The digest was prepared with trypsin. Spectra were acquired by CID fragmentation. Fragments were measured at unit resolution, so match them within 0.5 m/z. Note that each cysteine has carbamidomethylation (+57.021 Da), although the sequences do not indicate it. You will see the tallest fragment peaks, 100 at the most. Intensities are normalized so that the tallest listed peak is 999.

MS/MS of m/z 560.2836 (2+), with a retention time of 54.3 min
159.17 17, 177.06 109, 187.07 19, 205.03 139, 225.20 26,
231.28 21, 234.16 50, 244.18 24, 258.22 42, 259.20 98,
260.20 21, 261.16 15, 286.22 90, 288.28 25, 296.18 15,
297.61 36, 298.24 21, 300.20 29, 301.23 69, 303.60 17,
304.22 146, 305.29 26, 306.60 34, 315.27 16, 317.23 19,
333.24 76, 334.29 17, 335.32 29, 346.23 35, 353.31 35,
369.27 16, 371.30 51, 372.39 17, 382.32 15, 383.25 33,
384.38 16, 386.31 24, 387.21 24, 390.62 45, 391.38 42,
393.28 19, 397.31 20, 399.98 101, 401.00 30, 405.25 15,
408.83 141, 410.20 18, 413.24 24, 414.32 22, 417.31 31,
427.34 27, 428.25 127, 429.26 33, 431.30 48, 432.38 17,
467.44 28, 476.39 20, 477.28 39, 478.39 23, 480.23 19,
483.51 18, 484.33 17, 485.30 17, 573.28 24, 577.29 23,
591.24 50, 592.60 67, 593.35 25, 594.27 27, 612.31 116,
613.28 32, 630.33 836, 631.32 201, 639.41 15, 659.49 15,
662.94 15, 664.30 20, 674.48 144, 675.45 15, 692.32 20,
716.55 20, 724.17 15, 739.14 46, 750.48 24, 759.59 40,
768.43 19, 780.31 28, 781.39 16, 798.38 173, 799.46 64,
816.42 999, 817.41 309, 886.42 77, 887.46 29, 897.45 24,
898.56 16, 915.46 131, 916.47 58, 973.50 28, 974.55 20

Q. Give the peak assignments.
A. 234.16 [y2 +SK], 371.30 [y3 +H], 428.25 [y4 +G], 630.33 [y6 +TT], 816.42 [y7 +W], 408.83 [y7^2], 915.46 [y8 +V], 205.03 [b2 +GF], 304.22 [b3 +V], 591.24 [b5 +WT], 692.32 [b6 +T], 886.42 [b8 +GH], 973.50 [b9 +S], 612.31 [y6-H2O], 798.38 [y7-H2O], 399.98 [y7-H2O^2], 897.45 [y8-H2O], 286.22 [b3-H2O], 573.28 [b5-H2O], 674.48 [b6-H2O], 177.06 [a2], 372.39 [y3 isotope], 429.26 [y4 isotope], 631.32 [y6 isotope], 675.45 [b6-H2O isotope], 817.41 [y7 isotope], 887.46 [b8 isotope], 898.56 [y8-H2O isotope], 916.47 [y8 isotope], 974.55 [b9 isotope]

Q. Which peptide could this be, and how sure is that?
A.
- GFVWTTGHSK (99%)

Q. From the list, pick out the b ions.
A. b2, b3, b5, b6, b8 and b9.

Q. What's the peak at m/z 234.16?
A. m/z 234.16 is due to y2, that is, the last 2 residues (SK), charge 1+.

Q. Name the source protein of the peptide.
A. Tetratricopeptide repeat-like domain-containing protein (B9G79_08960, A0A1Z3N895, Bdellovibrio bacteriovorus), residues 23 to 32.

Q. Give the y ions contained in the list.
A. y2, y3, y4, y6, y7 and y8.